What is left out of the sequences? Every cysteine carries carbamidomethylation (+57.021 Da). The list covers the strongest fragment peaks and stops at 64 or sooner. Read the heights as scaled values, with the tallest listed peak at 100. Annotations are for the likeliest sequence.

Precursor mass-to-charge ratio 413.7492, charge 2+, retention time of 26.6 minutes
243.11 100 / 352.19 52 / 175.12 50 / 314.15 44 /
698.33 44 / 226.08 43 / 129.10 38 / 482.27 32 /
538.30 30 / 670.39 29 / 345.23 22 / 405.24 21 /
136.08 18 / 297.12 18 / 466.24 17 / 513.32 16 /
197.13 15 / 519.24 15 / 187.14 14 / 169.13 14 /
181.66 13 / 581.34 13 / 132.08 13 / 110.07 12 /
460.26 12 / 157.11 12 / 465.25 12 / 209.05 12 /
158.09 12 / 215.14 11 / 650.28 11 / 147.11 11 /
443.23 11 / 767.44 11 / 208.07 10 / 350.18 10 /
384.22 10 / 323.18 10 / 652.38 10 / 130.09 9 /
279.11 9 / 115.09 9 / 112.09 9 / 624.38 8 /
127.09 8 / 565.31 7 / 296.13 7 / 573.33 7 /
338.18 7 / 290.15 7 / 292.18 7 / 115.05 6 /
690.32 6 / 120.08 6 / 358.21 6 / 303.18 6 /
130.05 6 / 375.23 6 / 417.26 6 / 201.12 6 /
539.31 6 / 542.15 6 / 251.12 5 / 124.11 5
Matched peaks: 112.09 [imm R-NH3], 157.11 [y1-H2O], 158.09 [y1-NH3], 175.12 [y1], 345.23 [y3], 405.24 [p-NH3²⁺], 443.23 [y4-NH3], 460.26 [y4], 465.25 [b4-NH3], 482.27 [b4], 573.33 [y5], 581.34 [b5], 624.38 [a6], 652.38 [b6], 670.39 [y6]
Call: RPIDVAR
Match confidence: fairly confident, 85%
Runners-up: RPLDVAR (doubtful, 5%)
These differ only by I and L, which have the same mass.
Modifications: none
Chemical formula: C35H63N13O10
Calculated monoisotopic mass: 825.4821 Da
Share of listed intensity explained: 25%
Backbone bonds with an ion: 6 of 6
Measured neutral mass: 825.484 Da
Residues whose order the peaks leave open: none

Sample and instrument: Sample: Mycobacterium tuberculosis H37Rv. Cleavage enzyme: trypsin. Spectrometer: Orbitrap Eclipse.